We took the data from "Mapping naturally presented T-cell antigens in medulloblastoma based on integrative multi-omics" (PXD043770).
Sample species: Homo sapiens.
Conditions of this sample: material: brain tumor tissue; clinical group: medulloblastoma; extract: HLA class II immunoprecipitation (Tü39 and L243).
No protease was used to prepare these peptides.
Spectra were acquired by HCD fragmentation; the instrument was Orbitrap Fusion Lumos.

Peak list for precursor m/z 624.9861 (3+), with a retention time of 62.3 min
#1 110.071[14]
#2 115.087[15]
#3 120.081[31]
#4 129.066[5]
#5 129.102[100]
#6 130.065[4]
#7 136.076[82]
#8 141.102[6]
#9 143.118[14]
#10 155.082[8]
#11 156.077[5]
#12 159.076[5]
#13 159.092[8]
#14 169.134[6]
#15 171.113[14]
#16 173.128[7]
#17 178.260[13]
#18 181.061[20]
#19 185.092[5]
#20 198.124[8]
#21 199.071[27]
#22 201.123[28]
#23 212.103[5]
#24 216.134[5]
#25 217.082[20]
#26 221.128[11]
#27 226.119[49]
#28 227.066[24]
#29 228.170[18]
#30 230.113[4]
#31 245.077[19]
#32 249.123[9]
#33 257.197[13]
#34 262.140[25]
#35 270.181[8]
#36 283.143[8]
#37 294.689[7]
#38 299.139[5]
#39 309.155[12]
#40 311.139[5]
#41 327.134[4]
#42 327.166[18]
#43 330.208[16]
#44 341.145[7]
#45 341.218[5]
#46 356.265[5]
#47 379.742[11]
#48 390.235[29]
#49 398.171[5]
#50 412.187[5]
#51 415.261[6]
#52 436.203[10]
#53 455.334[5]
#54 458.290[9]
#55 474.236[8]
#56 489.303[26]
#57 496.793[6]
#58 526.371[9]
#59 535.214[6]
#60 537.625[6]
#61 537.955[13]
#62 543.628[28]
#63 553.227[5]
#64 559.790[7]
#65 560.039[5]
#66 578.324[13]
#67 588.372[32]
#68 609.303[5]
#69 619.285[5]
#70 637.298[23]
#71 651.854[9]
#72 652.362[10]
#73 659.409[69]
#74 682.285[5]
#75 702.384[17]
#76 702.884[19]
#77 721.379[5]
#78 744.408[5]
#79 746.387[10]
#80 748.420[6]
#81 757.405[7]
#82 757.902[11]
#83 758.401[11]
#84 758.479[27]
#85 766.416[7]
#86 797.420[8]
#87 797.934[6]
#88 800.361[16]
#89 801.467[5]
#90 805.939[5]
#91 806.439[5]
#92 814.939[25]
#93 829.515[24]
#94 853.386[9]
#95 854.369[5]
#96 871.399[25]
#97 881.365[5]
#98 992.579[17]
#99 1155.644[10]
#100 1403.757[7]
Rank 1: EDPQTFYYAVAVVKKD
P(correct): 99%
Modifications: none
Formula: C87H129N19O27
Monoisotopic mass: 1871.9305 Da
Explained intensity: 68%
Backbone bonds with an ion: 13 of 15
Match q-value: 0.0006
From protein: Serotransferrin (TF, P02787)
Order not shown by the fragments: E1-D2, K15-D16
Annotated peaks:
| m/z | ion |
|---|---|
| 120.08 | immonium F |
| 136.08 | immonium Y |
| 143.12 | int AV-CO |
| 171.11 | int AV |
| 198.12 | int PQ-CO |
| 212.10 | int QT-H2O |
| 217.08 | a2 |
| 221.13 | int TF-CO |
| 226.12 | int PQ |
| 227.07 | b2-H2O |
| 228.17 | int VK |
| 230.11 | int QT |
| 245.08 | b2 |
| 249.12 | int TF |
| 257.20 | int KK |
| 262.14 | y2 |
| 270.18 | int VAV |
| 283.14 | int FY-CO |
| 294.69 | y5(2+) |
| 299.14 | int YY-CO |
| 309.16 | int PQT-H2O |
| 311.14 | int FY |
| 327.13 | int YY |
| 327.17 | int PQT |
| 330.21 | y6(2+) |
| 341.15 | int DPQ |
| 341.22 | int AVAV |
| 356.27 | int VKK |
| 379.74 | y7(2+) |
| 390.24 | y3 |
| 398.17 | int YYA |
| 412.19 | int TFY |
| 415.26 | y8(2+) |
| 455.33 | int VVKK |
| 474.24 | int PQTF |
| 489.30 | y4 |
| 496.79 | y9(2+) |
| 543.63 | y14(3+) |
| 553.23 | b5-H2O |
| 578.32 | y10(2+) |
| 588.37 | y5 |
| 637.30 | int PQTFY |
| 651.85 | y11(2+) |
| 652.36 | y11(2+)+i |
| 659.41 | y6 |
| 702.38 | y12(2+) |
| 702.88 | y12(2+)+i |
| 757.41 | y13-H2O(2+) |
| 757.90 | y13-NH3(2+) |
| 758.40 | y13-NH3(2+)+i |
| 758.48 | y7 |
| 766.42 | y13(2+) |
| 800.36 | int PQTFYY |
| 805.94 | y14-H2O(2+) |
| 806.44 | y14-H2O(2+)+i |
| 814.94 | y14(2+) |
| 829.52 | y8 |
| 881.37 | b7 |
| 992.58 | y9 |
| 1155.64 | y10 |
| 1403.76 | y12 |